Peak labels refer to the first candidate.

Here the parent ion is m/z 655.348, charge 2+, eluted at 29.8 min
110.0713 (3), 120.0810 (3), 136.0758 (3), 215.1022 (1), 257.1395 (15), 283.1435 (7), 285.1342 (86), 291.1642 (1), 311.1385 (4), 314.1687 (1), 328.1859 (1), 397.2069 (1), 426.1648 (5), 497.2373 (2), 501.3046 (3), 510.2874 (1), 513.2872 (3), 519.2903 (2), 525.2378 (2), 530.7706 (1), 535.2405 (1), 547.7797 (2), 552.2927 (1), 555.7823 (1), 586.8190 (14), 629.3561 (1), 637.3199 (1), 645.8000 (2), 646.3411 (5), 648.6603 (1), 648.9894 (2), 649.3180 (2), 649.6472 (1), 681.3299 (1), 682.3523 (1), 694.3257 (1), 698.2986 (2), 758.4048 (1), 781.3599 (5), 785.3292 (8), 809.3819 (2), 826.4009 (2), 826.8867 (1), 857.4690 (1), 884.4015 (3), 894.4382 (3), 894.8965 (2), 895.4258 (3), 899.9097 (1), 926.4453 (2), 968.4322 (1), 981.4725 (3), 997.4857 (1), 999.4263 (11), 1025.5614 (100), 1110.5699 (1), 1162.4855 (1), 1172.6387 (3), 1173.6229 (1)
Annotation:
y3: 291.1642
y5: 501.3046
y6: 629.3561
y7: 758.4048
y8: 857.4690
y10: 1025.5614
y10²⁺: 513.2872
y11: 1172.6387
y11²⁺: 586.8190
b2: 285.1342
b5: 552.2927
b6: 681.3299
b7: 809.3819
a2: 257.1395
precursor-H2O²⁺: 646.3411
int(PAVE): 397.2069
immonium H: 110.0713
immonium F: 120.0810
Rank 1: HFPAVEQPLSGK (confidence 99%)
Modified residues: none
Calculated monoisotopic mass: 1308.6826 Da
Intensity explained: 72%
Bond coverage: 7 of 11

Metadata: Sample details: run type: standard. Fragmentation type: HCD. Sample: chemically synthesised peptides.